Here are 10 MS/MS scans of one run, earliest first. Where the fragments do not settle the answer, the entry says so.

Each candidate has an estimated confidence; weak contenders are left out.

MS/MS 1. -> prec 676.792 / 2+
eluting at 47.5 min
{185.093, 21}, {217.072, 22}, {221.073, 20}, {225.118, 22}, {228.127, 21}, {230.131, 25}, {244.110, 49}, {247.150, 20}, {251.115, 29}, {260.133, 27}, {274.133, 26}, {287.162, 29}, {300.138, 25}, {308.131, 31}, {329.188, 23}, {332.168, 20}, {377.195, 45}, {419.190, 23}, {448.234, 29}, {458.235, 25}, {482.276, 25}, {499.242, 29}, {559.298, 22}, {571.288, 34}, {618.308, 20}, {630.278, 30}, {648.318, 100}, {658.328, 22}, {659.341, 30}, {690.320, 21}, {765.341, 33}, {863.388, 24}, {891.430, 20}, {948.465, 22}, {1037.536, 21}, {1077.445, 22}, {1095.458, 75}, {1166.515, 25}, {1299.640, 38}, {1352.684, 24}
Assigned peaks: a2 at 230.131 | y4 at 448.234 | y7 at 765.341 | b10 at 1077.445 | y10 at 1095.458 | y11 at 1166.515
Interpretation: WASNEDAMATEK, 0.90
Calculated mass: 1351.5714 Da | Neutral mass: 1351.569 Da | Residues whose order the peaks leave open: S3-E5, D6-M8, A9-T10, E11-K12

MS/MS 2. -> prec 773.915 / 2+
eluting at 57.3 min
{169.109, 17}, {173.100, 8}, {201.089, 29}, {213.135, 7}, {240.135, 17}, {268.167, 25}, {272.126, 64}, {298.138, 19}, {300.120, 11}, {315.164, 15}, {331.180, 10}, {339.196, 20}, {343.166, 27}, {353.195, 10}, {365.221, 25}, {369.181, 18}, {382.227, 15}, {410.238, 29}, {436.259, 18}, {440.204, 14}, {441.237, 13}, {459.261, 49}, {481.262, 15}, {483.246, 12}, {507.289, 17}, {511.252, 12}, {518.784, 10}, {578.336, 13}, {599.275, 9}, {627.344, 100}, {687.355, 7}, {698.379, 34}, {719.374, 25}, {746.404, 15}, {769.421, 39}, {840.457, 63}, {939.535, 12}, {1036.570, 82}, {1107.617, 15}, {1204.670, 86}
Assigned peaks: b2 at 201.089 | int(AAP) at 240.135 | int(APV) at 268.167 | b3 at 272.126 | b4 at 343.166 | int(PAPV) at 365.221 | int(PVAAA) at 410.238 | int(PAPVA) at 436.259 | y5-H2O at 441.237 | y5 at 459.261 | int(PAPVAA) at 507.289 | b6 at 511.252 | y12^2 at 518.784 | y7 at 627.344 | y8 at 698.379 | y9 at 769.421 | y10 at 840.457 | y11 at 939.535 | y12 at 1036.570 | y13 at 1107.617 | y14 at 1204.670
Interpretation: AEAAPAPVAAAPAPSGAK, 0.99
Calculated mass: 1545.8151 Da | Neutral mass: 1545.815 Da | Residues whose order the peaks leave open: A1-E2, P12-A13, P14-K18

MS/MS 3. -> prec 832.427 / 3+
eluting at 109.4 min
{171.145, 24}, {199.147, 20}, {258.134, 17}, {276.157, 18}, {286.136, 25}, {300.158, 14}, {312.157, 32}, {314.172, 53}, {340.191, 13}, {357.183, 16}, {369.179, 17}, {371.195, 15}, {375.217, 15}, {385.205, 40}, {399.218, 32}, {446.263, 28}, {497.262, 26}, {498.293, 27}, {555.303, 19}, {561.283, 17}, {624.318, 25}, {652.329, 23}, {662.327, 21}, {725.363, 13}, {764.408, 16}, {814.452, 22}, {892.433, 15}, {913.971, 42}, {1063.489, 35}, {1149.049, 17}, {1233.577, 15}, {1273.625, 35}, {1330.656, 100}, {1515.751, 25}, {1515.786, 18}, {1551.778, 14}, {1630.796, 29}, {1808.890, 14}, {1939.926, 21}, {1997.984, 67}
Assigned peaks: b2 at 199.147 | y2 at 276.157 | int(DAL) at 300.158 | int(PVD) at 312.157 | b3 at 314.172 | int(PVDG) at 369.179 | y3 at 375.217 | b4 at 385.205 | y4 at 446.263 | b5 at 498.293 | b6 at 555.303 | y5 at 561.283 | b7-NH3 at 652.329 | y6 at 662.327 | y8 at 892.433 | y18^2 at 913.971 | y10 at 1063.489 | y23^2 at 1149.049 | y12 at 1273.625 | y13 at 1330.656 | y15 at 1515.751 | y16 at 1630.796 | y18-H2O at 1808.890 | y20 at 1997.984
Interpretation: VVDALGNPVDGKGPLGNTETDAVEK, 0.99
Calculated mass: 2494.2551 Da | Neutral mass: 2494.259 Da | Residues whose order the peaks leave open: P8-V9, G11-K12, P14-L15, G16-N17, T18-E19, E24-K25

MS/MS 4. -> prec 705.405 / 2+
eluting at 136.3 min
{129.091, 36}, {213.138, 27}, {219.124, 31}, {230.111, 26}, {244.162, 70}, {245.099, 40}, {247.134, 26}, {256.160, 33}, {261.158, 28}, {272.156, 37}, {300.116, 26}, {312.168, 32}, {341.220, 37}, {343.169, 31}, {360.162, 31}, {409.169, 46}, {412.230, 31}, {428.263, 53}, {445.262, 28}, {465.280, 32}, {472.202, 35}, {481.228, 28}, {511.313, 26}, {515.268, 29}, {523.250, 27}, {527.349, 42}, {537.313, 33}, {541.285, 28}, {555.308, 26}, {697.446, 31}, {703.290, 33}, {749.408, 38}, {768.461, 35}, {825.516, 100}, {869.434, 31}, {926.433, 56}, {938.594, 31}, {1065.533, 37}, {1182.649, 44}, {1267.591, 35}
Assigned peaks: y2 at 244.162 | b4 at 472.202 | y5 at 527.349 | y7 at 697.446 | y9 at 825.516 | y10 at 938.594 | y12 at 1182.649
Interpretation: INDELGAGLVALPK, 0.90
Calculated mass: 1408.7926 Da | Neutral mass: 1408.795 Da | Residues whose order the peaks leave open: I1-N2, D3-E4, G6-A7, G8-L9, V10-L12, P13-K14

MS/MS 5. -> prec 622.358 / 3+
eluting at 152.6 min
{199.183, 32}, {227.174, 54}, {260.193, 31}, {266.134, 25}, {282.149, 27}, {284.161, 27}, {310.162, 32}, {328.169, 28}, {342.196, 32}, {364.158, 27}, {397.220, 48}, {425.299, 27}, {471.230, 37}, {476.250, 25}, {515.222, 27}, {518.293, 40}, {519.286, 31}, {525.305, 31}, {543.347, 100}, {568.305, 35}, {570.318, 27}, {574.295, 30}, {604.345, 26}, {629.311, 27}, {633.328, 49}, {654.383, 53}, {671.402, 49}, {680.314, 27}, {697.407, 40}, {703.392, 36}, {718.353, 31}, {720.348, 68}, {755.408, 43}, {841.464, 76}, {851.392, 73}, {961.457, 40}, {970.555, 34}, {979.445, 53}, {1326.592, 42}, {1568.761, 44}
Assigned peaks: b2 at 227.174 | y2 at 260.193 | int(PSV) at 284.161 | y5 at 543.347 | y6-NH3 at 654.383 | y6 at 671.402 | b6 at 697.407 | y9 at 970.555
Interpretation: LLILDEPTEGIQPSVIK, 0.90
Calculated mass: 1864.0557 Da | Neutral mass: 1864.052 Da | Residues whose order the peaks leave open: I3-E6, P7-T8, E9-I11, P13-V15, I16-K17

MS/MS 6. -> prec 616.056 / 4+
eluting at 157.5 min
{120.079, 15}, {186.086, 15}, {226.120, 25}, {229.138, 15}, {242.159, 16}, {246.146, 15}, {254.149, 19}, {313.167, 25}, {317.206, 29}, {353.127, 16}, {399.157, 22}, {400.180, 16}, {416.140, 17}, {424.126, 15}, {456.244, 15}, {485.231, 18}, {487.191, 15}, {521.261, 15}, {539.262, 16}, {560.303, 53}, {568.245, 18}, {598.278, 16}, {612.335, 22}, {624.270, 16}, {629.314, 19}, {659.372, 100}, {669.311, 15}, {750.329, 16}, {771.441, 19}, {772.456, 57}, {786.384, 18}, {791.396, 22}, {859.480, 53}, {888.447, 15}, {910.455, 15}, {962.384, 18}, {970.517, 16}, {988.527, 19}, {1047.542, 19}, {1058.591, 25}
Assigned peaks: b2 at 186.086 | int(VNEG) at 400.180 | b4 at 416.140 | int(IVNE) at 456.244 | y5 at 560.303 | y6 at 659.372 | y7 at 772.456 | y8 at 859.480 | y9-NH3 at 970.517 | y10 at 1058.591
Interpretation: ANDDAGDGTTTATVLAQSIVNEGLK, 0.90
Calculated mass: 2460.1980 Da | Neutral mass: 2460.195 Da | Residues whose order the peaks leave open: A1-N2, A5-L15, A16-Q17, N21-K25

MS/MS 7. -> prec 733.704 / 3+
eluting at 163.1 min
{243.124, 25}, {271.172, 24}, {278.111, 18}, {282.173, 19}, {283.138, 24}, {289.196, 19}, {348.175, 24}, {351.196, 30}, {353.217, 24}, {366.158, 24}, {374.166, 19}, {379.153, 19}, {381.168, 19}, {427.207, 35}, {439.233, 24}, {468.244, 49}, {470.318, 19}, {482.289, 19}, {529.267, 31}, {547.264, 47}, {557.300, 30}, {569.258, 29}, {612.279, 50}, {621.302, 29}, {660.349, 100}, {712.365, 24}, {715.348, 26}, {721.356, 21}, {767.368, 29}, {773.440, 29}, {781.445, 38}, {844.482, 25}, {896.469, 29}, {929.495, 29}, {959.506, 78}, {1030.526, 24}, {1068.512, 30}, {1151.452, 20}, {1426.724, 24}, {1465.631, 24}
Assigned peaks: int(PALA) at 353.217 | int(PALAD) at 468.244 | y5-H2O at 529.267 | y5 at 547.264 | y11-H2O^2 at 557.300 | y6 at 660.349 | y7 at 773.440 | b8 at 781.445 | y8 at 844.482 | b9 at 896.469 | y9 at 959.506 | y10 at 1030.526 | b11 at 1068.512
Interpretation: LPALADTVDGDTADAILEEAAK, 0.90
Calculated mass: 2198.0954 Da | Neutral mass: 2198.090 Da | Residues whose order the peaks leave open: L1-V8, G10-D11, E18-K22

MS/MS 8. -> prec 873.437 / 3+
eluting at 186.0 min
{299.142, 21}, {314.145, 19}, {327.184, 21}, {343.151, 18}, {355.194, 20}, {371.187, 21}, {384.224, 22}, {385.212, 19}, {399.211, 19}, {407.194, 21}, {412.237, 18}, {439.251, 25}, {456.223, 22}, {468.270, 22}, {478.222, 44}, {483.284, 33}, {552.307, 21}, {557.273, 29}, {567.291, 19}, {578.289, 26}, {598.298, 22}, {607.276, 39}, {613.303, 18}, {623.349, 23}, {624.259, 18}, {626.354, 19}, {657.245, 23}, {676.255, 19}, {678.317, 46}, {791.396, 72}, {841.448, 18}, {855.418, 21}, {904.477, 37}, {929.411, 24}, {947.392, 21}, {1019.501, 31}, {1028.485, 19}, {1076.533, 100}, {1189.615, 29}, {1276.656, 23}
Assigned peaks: b4 at 384.224 | y3 at 407.194 | b5 at 483.284 | y5 at 607.276 | b7-H2O at 623.349 | y6 at 678.317 | y7 at 791.396 | y8 at 904.477 | y9 at 1019.501 | y10 at 1076.533 | y11 at 1189.615 | y12 at 1276.656
Interpretation: AIAQVGTISANSDNSIGDIIAEAMEK, 0.90
Calculated mass: 2617.2905 Da | Neutral mass: 2617.289 Da | Residues whose order the peaks leave open: A1-Q4, G6-N14, E22-A23, M24-K26

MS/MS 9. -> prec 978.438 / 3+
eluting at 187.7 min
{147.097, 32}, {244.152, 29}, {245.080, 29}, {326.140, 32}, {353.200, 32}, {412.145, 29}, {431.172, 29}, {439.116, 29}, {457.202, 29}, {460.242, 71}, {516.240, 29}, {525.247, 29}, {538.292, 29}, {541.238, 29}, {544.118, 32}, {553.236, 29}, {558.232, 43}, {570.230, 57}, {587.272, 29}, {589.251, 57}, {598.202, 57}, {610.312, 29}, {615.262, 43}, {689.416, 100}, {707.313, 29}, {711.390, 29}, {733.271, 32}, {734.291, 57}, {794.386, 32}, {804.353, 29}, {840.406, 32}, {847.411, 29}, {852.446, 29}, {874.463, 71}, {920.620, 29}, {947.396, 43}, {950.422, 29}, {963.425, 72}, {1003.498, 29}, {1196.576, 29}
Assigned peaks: y4 at 460.242 | b6 at 558.232 | b7 at 615.262 | y8 at 874.463 | y17^2 at 950.422 | y9 at 1003.498
Interpretation: (-17.03)-QGAGNFGYNAATSEYGDMIEMGILDPTK, 0.60
Neutral mass: 2932.292 Da

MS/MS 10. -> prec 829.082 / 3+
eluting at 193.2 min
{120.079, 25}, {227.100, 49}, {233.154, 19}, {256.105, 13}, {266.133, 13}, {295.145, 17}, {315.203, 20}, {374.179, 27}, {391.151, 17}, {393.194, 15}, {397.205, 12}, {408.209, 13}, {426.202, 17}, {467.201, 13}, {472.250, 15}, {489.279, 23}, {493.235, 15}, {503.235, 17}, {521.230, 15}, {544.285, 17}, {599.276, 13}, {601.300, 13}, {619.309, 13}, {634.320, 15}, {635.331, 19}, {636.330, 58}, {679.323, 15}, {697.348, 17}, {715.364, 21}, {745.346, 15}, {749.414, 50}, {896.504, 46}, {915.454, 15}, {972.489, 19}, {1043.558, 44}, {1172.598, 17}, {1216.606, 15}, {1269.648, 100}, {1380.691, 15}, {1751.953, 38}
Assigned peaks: imm(F) at 120.079 | int(FF) at 295.145 | y5-NH3 at 619.309 | int(PEFFI) at 634.320 | y10^2 at 635.331 | y5 at 636.330 | b8-H2O at 697.348 | b8 at 715.364 | y6 at 749.414 | y7 at 896.504 | b10-H2O at 915.454 | b11-H2O at 972.489 | y8 at 1043.558 | y9 at 1172.598 | b13 at 1216.606 | y10 at 1269.648 | y11-H2O at 1380.691
Interpretation: ATGIGDTVFAGPEPEFFIFDQVK, 0.90
Calculated mass: 2484.2213 Da | Neutral mass: 2484.224 Da | Residues whose order the peaks leave open: A1-V8, F9-E13, F19-K23

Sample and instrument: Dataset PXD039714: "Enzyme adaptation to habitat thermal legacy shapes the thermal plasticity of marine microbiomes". Conditions of this sample: organism: marine sediment microbial community; material: marine sediment proteome. Protein digestion was performed with trypsin. The instrument used was TripleTOF 5600.